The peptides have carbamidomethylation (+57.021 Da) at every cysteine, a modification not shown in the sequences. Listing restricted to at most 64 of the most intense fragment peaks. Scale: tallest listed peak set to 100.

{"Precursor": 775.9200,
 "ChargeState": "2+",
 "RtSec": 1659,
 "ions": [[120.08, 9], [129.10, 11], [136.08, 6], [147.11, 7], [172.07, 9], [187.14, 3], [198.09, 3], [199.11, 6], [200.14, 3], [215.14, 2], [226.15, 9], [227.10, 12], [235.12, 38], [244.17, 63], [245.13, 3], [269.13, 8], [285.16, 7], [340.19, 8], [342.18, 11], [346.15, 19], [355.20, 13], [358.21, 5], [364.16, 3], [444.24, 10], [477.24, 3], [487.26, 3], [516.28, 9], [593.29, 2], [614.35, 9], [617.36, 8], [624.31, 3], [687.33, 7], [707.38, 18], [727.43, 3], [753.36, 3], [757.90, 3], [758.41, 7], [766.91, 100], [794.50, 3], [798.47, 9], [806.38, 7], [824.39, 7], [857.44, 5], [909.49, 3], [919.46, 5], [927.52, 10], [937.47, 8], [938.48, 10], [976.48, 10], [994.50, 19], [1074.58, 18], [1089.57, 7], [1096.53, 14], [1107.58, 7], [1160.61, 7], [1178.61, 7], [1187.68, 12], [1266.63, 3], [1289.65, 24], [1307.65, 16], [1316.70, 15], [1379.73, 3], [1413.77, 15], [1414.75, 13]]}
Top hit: HPELFEALGIAQ(deam)PK
Estimated probability: 0.90
Alternatives: nothing close
Mods: deamidation on Q12
Chemical formula: C72H111N17O21
Theoretical neutral mass: 1549.8140 Da
Share of listed intensity explained: 80%
Backbone bonds with an ion: 13 of 13
Protein: 26S proteasome regulatory subunit 8 (PSMC5, P62195)
Taxon: Homo sapiens
Residues the ladder does not order: none
Fragment matches:
147.11,y1+
244.17,y2+
444.24,y4+
614.35,y6+
727.43,y7+
798.47,y8+
927.52,y9+
1074.58,y10+
1187.68,y11+
1316.70,y12+
1413.77,y13+
707.38,y13++
235.12,b2+
364.16,b3+
477.24,b4+
624.31,b5+
753.36,b6+
824.39,b7+
937.47,b8+
994.50,b9+
1107.58,b10+
1178.61,b11+
1307.65,b12+
129.10,y1-H2O+
226.15,y2-H2O+
355.20,y3-H2O+
346.15,b3-H2O+
806.38,b7-H2O+
919.46,b8-H2O+
976.48,b9-H2O+
1089.57,b10-H2O+
1160.61,b11-H2O+
1289.65,b12-H2O+
909.49,a8+
766.91,precursor-H2O++
199.11,internal PE-CO
227.10,internal PE
340.19,internal PEL
487.26,internal PELF
687.33,internal PELFEA
120.08,immonium F

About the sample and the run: Derived from Homo sapiens. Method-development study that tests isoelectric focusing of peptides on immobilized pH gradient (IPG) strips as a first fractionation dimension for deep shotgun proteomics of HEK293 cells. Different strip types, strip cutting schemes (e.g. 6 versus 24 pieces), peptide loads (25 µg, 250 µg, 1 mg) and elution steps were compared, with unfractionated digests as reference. The sample: run type: fraction series; strain: HEK293; material: cells; fraction: 08. The proteins were cleaved with trypsin. Fragmentation type: HCD.